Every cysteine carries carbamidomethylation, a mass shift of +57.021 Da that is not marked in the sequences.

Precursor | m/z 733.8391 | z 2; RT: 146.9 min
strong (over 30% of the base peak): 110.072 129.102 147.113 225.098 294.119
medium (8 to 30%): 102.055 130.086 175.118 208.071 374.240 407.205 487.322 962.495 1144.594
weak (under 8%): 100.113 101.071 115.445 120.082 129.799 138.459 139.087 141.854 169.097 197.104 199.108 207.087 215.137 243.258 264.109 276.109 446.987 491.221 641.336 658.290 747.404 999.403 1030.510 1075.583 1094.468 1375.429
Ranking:
- SHS[+79.9663]ITNMEIGGLK (confident, 99%)
PTMs: phosphorylation on S3; Molecular formula: C58H100N17O23PS; Monoisotopic mass: 1465.6636 Da; Bonds covered: 7 of 12; Taxon: Homo sapiens; Precursor neutral mass: 1465.664 Da; Order not shown by the fragments: S1-H2, T5-N6, M7-E8, G10-L12
Explained peaks:
  102.06 immonium E
  110.07 immonium H
  129.10 y1-H2O
  130.09 y1-NH3
  147.11 y1
  197.10 a2
  207.09 b2-H2O
  215.14 int(IT)
  225.10 b2
  294.12 b3-H3PO4
  374.24 y4
  407.21 b4-H3PO4
  487.32 y5
  641.34 y12-H3PO4++
  747.40 y7
  962.50 y9
  1075.58 y10
  1144.59 y11-H3PO4

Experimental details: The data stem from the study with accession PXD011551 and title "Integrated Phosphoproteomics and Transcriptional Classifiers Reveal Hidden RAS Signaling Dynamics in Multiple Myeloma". In terms of species, the sample is from Homo sapiens. Conditions of this sample: health: multiple myeloma; strain: MM.1S; extract: phosphopeptide enrichment (Fe3+-IMAC). Proteins were subjected to digestion with trypsin. Note that the data were acquired on Q Exactive Plus with HCD fragmentation.